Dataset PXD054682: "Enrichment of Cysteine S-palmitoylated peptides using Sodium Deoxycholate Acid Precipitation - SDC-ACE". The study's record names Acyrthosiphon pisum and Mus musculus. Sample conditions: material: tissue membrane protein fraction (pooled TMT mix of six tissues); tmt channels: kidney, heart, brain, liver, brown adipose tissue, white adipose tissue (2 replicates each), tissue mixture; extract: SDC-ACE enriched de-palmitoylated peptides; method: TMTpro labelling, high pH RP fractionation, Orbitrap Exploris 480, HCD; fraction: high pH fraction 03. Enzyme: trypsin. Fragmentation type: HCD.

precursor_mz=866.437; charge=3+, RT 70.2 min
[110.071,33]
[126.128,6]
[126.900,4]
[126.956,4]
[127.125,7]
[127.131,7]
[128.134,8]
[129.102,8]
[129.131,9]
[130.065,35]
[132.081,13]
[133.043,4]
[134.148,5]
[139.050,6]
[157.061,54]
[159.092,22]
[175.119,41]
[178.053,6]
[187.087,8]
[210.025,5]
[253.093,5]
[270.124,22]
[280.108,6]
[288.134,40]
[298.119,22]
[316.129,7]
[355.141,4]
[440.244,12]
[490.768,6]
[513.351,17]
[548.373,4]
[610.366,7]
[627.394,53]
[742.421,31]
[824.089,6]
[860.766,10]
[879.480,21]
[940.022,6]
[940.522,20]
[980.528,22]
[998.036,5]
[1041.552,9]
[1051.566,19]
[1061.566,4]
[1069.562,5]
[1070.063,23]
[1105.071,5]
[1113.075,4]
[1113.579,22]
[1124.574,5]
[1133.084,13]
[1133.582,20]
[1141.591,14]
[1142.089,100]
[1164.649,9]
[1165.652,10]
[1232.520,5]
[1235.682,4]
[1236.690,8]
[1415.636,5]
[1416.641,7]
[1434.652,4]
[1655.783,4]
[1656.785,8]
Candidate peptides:
1. EWGSGSDTLRC(+57.02)LALATHDNPLKR (confidence 0.99)
Explained intensity: 51%; Bonds covered: 13 of 22; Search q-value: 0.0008; Protein: Sarcoplasmic/endoplasmic reticulum calcium ATPase 2 (Atp2a2, O55143); Protein positions: 550-572; Protein's organism: Mus musculus; Neutral mass: 2596.289 Da
Interpreted peaks:
imm H: 110.071
imm C(cam): 133.043
imm W: 159.092
y1: 175.119
int(HD): 253.093
a2: 288.134
b2-H2O: 298.119
b2: 316.129
b3-H2O: 355.141
y7++: 440.244
y8++: 490.768
y4: 513.351
y5-NH3: 610.366
y5: 627.394
y6: 742.421
precursor-NH3+++: 860.766
y7: 879.480
y16++: 940.022
y8: 980.528
y9: 1051.566
y19++: 1069.562
y20++: 1113.075
y21-NH3++: 1133.084
y21-NH3++ iso1: 1133.582
y21++: 1141.591
y10: 1164.649
y10 iso1: 1165.652
y11: 1235.682
b13-H2O: 1415.636
b13-H2O iso1: 1416.641